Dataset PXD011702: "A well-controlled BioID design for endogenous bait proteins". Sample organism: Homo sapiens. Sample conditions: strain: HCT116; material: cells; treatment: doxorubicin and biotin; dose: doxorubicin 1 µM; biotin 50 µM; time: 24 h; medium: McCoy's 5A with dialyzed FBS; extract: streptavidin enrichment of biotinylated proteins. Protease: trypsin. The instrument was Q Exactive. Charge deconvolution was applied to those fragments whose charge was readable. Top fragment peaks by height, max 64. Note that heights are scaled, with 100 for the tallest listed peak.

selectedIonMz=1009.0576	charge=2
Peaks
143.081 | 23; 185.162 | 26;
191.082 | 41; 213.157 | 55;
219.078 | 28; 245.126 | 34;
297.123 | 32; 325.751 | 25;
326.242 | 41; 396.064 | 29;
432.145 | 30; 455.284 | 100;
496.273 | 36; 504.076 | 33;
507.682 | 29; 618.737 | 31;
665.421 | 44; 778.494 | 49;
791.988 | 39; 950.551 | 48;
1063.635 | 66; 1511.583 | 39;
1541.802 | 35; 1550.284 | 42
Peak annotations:
ion	m/z
y2	297.123
b2	213.157
b3	326.242
b4	455.284
b6	665.421
b7	778.494
b9	950.551
b10	1063.635
a2	185.162
internal SM-CO	191.082
internal SM	219.078
internal PF	245.126
internal PLIGD	496.273
Candidate: VILEPLIGDLPFVGAVSMF
Confidence: 90%
Molecular formula: C97H153N19O25S
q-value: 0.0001
Source protein: Extended synaptotagmin-1 (ESYT1, Q9BSJ8)
Precursor neutral mass: 2016.101 Da